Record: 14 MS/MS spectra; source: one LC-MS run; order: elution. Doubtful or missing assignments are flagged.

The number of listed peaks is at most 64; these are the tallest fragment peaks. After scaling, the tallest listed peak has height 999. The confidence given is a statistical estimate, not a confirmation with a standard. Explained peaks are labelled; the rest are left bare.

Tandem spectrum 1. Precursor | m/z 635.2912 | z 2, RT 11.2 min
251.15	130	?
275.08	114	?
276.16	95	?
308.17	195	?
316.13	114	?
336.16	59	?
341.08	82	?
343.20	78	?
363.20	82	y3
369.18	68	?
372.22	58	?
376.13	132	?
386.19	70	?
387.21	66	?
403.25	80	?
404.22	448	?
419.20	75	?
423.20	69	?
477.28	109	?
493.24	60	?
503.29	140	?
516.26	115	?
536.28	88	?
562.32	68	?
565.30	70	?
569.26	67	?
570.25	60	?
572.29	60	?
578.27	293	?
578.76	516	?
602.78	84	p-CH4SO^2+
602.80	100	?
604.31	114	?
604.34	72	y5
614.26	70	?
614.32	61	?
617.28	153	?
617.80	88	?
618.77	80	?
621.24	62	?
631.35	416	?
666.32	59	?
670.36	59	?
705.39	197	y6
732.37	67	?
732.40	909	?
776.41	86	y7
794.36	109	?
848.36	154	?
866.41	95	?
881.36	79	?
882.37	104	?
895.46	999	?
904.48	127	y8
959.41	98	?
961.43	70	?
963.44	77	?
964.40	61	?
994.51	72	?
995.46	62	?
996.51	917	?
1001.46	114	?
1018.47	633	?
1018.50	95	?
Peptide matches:
* M[Oxidation]GC[Carbamidomethyl]QATQLTSR at M+1: 0.80

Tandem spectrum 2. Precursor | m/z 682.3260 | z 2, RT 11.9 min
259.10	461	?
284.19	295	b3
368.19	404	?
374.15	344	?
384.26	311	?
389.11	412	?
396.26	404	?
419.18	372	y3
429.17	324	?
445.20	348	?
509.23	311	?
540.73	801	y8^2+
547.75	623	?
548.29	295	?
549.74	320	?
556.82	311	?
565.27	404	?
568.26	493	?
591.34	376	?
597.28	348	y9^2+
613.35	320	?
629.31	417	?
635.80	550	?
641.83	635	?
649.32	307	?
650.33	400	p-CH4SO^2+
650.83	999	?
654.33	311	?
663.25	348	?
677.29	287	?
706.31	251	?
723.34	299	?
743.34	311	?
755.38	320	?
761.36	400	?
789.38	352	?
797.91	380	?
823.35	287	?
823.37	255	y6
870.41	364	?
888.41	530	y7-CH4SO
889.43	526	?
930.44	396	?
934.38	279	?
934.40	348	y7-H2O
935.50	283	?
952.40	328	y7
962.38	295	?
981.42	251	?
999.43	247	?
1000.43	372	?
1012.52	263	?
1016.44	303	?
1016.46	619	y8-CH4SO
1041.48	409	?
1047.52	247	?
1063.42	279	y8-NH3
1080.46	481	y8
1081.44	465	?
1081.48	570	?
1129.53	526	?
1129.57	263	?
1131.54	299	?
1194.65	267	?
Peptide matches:
* GLIQEM[Oxidation]EKEDR: 0.65

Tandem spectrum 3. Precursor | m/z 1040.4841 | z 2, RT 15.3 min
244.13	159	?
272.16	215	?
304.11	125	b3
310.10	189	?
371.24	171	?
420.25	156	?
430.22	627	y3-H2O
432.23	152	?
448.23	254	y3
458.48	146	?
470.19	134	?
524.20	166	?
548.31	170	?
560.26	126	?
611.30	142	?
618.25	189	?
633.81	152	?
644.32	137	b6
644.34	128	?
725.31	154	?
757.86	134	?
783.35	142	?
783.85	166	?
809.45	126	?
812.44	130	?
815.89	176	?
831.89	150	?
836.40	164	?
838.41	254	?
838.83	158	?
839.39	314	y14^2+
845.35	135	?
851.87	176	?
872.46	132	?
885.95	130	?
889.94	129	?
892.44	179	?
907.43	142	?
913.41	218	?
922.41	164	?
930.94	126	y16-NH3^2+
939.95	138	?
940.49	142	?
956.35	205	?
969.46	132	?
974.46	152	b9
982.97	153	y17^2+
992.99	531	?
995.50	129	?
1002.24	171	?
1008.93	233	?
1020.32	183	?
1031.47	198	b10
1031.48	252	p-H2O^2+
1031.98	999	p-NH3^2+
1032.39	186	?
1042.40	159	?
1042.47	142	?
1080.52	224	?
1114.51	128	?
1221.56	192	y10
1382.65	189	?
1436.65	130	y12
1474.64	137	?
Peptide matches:
* DSTVLQNTDGKNTEEW[Oxidation]AR: 0.35

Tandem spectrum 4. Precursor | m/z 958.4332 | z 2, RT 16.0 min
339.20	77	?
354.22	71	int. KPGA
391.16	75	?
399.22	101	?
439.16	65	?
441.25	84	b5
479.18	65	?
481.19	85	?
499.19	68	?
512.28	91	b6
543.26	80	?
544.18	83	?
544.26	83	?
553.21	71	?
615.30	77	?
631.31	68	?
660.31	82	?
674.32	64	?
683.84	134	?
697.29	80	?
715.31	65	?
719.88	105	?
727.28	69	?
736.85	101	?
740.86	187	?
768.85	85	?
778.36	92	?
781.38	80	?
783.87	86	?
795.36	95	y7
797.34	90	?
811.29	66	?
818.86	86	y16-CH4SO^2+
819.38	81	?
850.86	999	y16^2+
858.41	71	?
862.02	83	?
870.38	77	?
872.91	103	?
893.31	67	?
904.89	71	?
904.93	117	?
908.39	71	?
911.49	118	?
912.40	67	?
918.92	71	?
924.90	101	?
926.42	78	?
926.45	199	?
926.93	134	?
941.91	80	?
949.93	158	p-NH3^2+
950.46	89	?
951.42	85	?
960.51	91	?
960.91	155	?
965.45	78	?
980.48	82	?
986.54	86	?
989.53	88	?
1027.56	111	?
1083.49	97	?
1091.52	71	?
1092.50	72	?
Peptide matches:
* SKPGAAM[Dioxidation]VEM[Oxidation]ADGYAVDR: 0.35

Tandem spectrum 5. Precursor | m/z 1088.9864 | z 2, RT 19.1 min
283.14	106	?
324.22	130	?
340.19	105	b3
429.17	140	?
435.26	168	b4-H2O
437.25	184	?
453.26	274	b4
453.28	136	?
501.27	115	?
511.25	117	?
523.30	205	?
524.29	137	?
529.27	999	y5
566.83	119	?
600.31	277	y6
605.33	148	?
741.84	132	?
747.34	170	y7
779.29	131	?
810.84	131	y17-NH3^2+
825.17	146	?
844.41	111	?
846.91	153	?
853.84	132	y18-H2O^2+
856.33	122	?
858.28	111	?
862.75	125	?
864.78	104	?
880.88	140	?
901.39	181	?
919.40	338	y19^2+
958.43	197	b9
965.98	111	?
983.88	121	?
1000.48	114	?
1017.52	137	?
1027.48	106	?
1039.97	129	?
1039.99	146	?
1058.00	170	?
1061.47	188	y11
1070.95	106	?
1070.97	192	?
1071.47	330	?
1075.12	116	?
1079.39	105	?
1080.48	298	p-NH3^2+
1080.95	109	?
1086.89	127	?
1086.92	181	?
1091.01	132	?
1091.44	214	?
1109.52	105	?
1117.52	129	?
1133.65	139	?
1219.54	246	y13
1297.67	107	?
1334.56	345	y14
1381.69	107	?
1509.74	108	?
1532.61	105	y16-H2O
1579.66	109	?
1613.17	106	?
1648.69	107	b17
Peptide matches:
* EPLLSSSEN[Deamidated]GTGGAEM[Oxidation]APADAR: 0.90
Matched intensity: 38% | Cleavages seen: 8 of 21 | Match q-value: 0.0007 | Source protein: Rho guanine nucleotide exchange factor 1 (Arhgef1, Q61210)

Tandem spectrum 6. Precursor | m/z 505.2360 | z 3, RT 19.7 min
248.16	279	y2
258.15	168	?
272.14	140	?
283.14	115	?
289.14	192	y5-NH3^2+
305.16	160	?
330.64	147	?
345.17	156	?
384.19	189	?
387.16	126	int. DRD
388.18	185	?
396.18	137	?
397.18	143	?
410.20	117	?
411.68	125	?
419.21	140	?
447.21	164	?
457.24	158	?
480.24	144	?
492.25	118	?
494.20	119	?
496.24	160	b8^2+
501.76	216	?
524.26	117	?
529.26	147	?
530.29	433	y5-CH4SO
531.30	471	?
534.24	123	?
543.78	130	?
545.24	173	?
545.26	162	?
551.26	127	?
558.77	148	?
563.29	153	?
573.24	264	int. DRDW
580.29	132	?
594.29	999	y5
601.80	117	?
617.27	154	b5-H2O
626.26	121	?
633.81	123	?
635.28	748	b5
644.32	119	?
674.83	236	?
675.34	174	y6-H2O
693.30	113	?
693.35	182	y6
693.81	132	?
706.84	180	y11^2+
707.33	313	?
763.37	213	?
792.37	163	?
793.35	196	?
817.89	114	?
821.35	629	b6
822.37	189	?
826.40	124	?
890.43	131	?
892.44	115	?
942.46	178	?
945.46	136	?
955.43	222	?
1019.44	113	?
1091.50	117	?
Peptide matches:
* TFDRDWVAM[Oxidation]QTK: 0.98
Matched intensity: 36% | Cleavages seen: 6 of 11 | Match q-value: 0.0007 | Source protein: Cytochrome c oxidase subunit 4 isoform 1, mitochondrial (Cox4i1, P19783)

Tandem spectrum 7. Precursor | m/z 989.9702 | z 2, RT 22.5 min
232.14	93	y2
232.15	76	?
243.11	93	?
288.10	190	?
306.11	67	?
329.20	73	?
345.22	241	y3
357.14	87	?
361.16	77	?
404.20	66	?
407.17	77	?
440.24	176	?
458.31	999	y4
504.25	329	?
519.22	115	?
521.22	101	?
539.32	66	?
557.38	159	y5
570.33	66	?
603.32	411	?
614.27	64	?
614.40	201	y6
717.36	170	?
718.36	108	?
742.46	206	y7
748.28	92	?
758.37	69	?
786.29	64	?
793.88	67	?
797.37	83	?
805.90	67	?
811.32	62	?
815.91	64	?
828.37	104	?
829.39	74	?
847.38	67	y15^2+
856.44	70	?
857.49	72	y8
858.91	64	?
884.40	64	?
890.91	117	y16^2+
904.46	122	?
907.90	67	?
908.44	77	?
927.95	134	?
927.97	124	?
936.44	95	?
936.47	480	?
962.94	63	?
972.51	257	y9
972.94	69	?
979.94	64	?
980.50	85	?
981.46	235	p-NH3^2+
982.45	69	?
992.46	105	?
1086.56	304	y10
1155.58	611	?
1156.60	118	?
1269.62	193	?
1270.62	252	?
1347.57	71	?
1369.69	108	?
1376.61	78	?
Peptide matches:
* VVSAM[Dioxidation]VNC[Carbamidomethyl]NDDQGVLLGR: 0.90
Matched intensity: 32% | Cleavages seen: 11 of 17 | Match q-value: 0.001 | Source protein: Protein-glutamine gamma-glutamyltransferase 2 (Tgm2, P21981)

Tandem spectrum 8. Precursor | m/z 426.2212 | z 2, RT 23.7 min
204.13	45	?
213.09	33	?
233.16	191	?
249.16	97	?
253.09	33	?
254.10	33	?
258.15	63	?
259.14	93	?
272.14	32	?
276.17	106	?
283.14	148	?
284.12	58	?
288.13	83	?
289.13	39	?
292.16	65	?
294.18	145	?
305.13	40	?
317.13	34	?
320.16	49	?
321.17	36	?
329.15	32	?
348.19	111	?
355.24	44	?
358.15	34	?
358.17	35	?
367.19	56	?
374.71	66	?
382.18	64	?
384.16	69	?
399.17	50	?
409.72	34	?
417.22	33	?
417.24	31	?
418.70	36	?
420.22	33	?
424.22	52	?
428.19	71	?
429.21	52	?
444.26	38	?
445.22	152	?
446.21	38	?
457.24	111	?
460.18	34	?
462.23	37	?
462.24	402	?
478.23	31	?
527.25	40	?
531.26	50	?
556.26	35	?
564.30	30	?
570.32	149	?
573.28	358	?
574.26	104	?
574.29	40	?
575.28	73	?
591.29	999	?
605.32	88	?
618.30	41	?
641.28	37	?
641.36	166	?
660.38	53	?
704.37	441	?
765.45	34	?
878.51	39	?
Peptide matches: no reliable match

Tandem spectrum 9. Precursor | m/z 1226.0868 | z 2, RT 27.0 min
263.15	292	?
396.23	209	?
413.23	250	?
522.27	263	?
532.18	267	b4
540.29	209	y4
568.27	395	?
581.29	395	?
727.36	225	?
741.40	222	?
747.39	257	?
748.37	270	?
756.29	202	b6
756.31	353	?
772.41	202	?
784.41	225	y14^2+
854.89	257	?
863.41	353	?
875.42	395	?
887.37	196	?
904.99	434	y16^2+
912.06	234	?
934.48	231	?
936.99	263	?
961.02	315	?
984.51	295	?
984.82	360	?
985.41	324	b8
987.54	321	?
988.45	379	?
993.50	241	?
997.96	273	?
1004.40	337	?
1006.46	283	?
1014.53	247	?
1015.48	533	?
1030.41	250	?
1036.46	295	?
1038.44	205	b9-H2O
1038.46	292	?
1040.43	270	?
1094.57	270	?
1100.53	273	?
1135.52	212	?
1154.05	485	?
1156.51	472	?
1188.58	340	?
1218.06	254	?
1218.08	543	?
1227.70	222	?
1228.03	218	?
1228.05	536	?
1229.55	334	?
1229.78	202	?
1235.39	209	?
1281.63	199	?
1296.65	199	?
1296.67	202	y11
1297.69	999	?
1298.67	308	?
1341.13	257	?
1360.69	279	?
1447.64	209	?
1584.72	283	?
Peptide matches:
* C[Carbamidomethyl]QNEQ[Ammonia-loss]LQTAVTQQASQIQQHK: 0.25
* C[Carbamidomethyl]QNEQLQ[Ammonia-loss]TAVTQQASQIQQHK: 0.05
Same sequence; the site is what is uncertain.

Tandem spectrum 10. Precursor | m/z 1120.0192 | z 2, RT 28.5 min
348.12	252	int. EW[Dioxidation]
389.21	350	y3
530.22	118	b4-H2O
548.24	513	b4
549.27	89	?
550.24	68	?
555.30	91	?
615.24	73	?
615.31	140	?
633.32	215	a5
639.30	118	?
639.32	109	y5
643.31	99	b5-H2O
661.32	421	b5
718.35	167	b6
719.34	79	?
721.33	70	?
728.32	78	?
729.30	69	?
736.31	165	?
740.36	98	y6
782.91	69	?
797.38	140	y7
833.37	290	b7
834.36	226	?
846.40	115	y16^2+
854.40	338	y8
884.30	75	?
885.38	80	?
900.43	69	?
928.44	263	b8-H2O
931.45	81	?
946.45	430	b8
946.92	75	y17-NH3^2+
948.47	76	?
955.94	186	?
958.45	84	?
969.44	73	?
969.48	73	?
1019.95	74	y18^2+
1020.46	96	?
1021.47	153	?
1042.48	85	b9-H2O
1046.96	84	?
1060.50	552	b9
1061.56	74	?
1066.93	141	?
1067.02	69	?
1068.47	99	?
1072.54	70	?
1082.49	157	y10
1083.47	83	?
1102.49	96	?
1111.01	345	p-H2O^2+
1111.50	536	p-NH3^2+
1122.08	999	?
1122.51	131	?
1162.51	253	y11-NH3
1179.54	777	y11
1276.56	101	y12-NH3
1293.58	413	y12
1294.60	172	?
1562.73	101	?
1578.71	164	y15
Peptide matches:
* SLEW[Dioxidation]IGDINPNNGGTSYNQK: 0.85
Matched intensity: 62% | Cleavages seen: 13 of 19 | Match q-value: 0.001

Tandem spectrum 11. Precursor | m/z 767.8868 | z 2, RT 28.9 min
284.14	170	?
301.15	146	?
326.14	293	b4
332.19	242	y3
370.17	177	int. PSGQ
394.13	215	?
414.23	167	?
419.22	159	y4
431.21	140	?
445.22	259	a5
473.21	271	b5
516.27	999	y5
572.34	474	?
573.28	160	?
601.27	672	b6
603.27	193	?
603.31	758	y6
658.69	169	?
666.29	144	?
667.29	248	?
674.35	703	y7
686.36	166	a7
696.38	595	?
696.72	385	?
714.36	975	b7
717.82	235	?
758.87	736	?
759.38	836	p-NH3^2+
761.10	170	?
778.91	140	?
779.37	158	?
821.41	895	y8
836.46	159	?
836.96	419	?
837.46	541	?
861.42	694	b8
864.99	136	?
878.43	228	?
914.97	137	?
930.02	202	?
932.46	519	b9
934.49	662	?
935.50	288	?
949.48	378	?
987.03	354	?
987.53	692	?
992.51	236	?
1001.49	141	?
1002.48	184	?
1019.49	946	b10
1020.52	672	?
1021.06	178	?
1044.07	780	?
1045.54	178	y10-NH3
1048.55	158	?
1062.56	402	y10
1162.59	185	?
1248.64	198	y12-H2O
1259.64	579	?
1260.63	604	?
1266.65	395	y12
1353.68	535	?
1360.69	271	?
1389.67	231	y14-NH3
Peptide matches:
* QAS[Dehydrated]GFQLFASPSGQK: 0.55

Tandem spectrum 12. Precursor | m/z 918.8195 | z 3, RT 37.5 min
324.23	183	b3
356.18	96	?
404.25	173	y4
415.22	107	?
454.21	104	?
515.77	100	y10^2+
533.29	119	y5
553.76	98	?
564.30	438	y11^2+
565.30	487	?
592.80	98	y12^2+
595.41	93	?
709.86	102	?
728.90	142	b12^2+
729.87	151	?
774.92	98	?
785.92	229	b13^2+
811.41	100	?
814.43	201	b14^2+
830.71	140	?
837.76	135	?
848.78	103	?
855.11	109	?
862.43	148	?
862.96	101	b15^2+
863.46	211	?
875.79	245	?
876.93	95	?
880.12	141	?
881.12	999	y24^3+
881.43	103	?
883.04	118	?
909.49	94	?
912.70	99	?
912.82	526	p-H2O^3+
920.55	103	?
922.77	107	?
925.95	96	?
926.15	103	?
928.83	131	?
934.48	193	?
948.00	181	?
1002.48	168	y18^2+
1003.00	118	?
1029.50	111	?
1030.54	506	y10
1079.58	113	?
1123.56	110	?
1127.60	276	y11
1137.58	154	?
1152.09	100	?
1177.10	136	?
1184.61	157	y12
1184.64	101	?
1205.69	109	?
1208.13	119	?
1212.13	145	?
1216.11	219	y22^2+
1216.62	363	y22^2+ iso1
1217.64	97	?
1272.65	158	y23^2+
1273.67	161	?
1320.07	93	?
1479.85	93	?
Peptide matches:
* IPIGTLRPYLNW[Dioxidation]NGPPASLEEAVSK: 0.35

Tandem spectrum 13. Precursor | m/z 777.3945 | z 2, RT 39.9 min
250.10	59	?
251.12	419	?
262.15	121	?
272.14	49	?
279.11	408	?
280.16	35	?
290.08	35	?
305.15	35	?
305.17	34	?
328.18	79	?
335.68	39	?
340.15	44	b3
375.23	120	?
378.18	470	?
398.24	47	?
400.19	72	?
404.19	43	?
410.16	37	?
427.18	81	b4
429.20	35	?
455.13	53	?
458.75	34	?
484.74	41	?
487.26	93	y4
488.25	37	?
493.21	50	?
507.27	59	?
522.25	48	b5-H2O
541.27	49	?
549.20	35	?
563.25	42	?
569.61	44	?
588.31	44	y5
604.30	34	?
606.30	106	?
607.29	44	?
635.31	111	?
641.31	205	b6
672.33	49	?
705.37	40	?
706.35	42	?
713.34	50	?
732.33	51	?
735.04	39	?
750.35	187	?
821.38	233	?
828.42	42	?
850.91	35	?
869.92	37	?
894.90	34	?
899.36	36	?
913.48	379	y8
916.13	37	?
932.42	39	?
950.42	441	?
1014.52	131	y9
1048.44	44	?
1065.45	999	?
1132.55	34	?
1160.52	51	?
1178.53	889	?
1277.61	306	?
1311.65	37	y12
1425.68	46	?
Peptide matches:
* ELD[Dehydrated]SITPDITPGWK: 0.20
* ELDS[Dehydrated]ITPDITPGWK: 0.10
* E[Dehydrated]LDSITPDITPGWK: 0.10
Same sequence; the site is what is uncertain.

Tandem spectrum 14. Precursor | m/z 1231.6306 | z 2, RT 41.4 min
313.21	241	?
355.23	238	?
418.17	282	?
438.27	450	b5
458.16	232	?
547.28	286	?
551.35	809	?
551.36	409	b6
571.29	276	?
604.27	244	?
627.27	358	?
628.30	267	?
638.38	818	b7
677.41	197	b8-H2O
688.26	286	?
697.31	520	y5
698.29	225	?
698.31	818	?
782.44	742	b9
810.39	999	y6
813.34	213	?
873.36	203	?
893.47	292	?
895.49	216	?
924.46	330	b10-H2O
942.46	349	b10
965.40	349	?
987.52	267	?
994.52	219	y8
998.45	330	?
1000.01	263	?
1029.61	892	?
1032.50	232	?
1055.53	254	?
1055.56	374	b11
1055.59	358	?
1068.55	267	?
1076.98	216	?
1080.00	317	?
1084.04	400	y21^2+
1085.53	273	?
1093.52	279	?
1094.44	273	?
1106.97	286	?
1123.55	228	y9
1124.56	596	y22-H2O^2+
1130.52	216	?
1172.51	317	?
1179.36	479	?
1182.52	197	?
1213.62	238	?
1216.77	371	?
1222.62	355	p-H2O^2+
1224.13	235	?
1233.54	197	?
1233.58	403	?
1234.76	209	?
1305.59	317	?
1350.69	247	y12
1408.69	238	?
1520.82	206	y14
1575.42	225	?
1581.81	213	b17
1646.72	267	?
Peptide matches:
* PVVAAISGSC[Carbamidomethyl]LGGGLELAIAC[Carbamidomethyl]QYR: 0.99
Matched intensity: 35% | Cleavages seen: 13 of 23 | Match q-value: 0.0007 | Source protein: Trifunctional enzyme subunit alpha, mitochondrial (Hadha, Q8BMS1)

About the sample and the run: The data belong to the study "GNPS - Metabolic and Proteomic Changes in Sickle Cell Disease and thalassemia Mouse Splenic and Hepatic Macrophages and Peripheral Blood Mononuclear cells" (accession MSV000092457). organism=Mus musculus. The study asks how macrophage metabolism and proteome are reprogrammed in two mouse models of beta-globin disorders: Berkeley sickle cell mice (Berk-ss) and beta-thalassemia mice (Hbbth3/+). Both are compared with background C57BL6/J mice. Spleen macrophages, liver macrophages and peripheral blood mononuclear cells were profiled by metabolomics and proteomics. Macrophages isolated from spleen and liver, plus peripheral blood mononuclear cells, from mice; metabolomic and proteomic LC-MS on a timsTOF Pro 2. Experimental condition: material: spleen macrophages; health: beta-thalassemia; genotype: Hbbth3/+ (heterozygous beta1/beta2 globin deletion). Enzyme used for proteolysis: trypsin. Instrument | timsTOF Pro 2.